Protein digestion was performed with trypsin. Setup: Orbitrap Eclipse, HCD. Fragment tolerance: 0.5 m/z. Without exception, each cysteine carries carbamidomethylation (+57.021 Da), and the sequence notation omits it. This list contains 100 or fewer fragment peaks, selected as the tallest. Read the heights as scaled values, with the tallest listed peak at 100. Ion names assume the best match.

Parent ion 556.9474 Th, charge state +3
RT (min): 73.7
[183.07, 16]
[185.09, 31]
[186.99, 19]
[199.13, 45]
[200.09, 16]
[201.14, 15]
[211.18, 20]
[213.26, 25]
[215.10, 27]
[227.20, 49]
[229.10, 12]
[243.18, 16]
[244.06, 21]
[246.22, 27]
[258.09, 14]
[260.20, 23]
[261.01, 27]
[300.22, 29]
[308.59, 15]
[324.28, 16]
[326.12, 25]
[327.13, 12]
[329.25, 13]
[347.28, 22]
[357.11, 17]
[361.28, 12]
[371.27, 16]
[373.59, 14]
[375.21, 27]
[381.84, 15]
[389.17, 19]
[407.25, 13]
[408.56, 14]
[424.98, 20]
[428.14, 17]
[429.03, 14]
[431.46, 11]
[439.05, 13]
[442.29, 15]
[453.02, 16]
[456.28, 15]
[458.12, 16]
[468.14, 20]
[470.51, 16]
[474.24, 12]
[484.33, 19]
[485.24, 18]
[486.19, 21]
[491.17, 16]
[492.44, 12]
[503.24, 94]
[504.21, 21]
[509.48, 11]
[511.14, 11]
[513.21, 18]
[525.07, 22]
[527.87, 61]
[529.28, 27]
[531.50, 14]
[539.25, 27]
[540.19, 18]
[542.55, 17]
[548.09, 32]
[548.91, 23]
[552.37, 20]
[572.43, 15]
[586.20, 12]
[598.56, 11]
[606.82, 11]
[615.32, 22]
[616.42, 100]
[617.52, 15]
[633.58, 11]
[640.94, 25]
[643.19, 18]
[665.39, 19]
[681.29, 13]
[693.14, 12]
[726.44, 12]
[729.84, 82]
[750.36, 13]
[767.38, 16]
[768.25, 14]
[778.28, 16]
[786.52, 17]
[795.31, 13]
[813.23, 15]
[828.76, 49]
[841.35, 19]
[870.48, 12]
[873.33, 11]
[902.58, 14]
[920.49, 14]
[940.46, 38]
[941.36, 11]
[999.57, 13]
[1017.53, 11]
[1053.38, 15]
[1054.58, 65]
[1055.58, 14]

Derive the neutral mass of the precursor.
M = (m/z − 1.00728) × 3 = 1667.820 Da.

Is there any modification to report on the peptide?
Negative.

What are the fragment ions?
y5 616.42
y4 503.24
y9 1054.58
y9²⁺ 527.87
b9 940.46
y3 375.21
y2 246.22
y11²⁺ 640.94
b3 260.20
b6 615.32
b5 486.19
y4 13C 504.21
b4 389.17
b8 841.35
y5 13C 617.52
y9 13C 1055.58
b9 13C 941.36

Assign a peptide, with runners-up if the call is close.
GAMEPEPEVLLQEAR (0.99)

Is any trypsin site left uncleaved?
None.

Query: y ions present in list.
y2, y3, y4, y5, y9 and y11.

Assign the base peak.
mz=616.42; ion=y5; description=the last 5 residues (LQEAR), charge 1+

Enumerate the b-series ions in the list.
b3, b4, b5, b6, b8 and b9.